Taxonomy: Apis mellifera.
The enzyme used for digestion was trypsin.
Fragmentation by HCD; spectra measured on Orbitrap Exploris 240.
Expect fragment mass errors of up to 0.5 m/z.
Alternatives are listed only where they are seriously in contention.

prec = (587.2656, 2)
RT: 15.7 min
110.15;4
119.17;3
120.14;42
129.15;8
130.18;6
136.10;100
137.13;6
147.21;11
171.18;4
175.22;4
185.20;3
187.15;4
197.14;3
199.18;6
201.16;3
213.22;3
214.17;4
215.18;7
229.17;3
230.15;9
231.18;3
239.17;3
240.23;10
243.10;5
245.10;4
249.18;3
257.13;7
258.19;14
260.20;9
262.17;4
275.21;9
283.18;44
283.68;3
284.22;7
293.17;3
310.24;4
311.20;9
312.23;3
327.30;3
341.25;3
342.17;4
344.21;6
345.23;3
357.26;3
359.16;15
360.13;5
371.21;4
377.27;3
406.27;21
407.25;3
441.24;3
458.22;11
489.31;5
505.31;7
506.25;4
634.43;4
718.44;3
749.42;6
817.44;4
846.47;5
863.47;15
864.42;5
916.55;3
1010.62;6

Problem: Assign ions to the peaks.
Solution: 283.18 -> a2, 120.14 -> Imm-F, 406.27 -> y3, 863.47 -> y7, 258.19 -> y2-NH3, 147.21 -> y1, 275.21 -> y2, 311.20 -> b2, 129.15 -> y1-H2O, 505.31 -> y4, 749.42 -> y6, 864.42 -> y7 13C, 846.47 -> y7-NH3, 634.43 -> y5, 293.17 -> b2-H2O

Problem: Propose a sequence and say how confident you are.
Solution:
  YFNDEVMQK [confident]

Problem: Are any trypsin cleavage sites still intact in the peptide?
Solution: No missed sites.

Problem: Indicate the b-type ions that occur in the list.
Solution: b2.

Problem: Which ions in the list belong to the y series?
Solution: y1, y2, y3, y4, y5, y6 and y7.

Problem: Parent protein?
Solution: Hexamerin 70b (Hex70b, Q6J4Q1), residues 168 to 176.